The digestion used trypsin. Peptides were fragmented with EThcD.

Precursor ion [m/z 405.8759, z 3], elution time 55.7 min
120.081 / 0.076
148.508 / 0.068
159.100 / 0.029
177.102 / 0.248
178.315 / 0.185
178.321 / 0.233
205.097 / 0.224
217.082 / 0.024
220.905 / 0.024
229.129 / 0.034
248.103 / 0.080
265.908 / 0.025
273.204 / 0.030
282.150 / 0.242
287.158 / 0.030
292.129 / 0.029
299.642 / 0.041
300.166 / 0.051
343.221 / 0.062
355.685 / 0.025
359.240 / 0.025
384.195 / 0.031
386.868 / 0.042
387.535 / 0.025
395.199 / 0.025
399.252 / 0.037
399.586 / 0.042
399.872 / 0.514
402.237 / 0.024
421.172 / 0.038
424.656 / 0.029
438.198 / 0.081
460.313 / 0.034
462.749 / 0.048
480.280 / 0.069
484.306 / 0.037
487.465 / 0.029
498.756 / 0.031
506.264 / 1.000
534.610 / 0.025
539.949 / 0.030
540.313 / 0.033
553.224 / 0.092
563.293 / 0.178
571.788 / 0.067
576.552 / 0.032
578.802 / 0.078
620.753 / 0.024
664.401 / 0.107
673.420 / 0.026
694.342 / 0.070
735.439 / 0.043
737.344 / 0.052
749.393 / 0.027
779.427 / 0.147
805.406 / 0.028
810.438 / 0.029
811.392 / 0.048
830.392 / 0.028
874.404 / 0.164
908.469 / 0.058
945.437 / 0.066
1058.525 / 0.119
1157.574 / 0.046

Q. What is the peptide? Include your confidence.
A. GFSEDAIHALR 99%

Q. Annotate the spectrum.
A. y9^2 506.26, p-18^3 399.87, a2 177.10, b2 205.10, c8 874.40, z7 779.43, c10 1058.53, z6 664.40, c5 553.22, c4 438.20, imm F 120.08, z4 480.28, z10^2 571.79, c9 945.44, z3 343.22, z8 908.47, c7 737.34, y8^2 462.75, y10^3 386.87, b4 421.17, z1 159.10, b3 292.13, y3 359.24, int(SE) 217.08